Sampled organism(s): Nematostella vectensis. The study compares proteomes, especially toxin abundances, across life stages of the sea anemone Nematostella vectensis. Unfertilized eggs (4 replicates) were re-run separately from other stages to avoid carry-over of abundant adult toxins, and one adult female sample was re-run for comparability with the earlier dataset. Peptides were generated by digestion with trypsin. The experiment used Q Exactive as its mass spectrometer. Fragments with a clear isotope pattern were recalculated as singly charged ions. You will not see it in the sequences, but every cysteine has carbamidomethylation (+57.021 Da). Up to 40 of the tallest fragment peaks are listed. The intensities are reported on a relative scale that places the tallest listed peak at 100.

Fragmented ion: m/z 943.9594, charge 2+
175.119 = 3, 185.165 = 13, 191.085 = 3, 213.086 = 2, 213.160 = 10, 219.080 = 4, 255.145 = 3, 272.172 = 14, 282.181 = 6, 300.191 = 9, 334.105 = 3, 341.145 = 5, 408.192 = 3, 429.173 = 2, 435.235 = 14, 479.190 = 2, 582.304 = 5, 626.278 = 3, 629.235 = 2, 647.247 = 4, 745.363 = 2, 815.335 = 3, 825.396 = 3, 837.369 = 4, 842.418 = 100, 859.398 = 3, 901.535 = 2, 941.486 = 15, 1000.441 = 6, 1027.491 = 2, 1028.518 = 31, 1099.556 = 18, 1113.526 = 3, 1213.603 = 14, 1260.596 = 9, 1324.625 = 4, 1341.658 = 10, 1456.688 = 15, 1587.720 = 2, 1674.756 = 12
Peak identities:
  175.119 y1
  272.172 y2
  435.235 y3
  582.304 y4
  745.363 y5
  842.418 y6
  941.486 y7
  1028.518 y8
  1099.556 y9
  1213.603 y10
  1341.658 y11
  1456.688 y12
  1587.720 y13
  1674.756 y14
  213.160 b2
  300.191 b3
  859.398 b8
  255.145 y2-17
  825.396 y6-17
  1324.625 y11-17
  282.181 b3-18
  1027.491 b10-18
  185.165 a2
  191.085 internal SM-28
  219.080 internal SM
  334.105 internal SMD
  408.192 internal PYF
  429.173 internal DQNA
Candidates, best first: {"VISMDQNASVPYFYPR": "firm, 99%"}
Precursor error: +0.5 ppm | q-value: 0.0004 | Source protein: Protein transport protein Sec24C (NEMVEDRAFT_v1g103120, A7S3D9) | Organism: Nematostella vectensis | Observed mass: 1885.904 Da | Order not fixed by the main ion series: V1-I2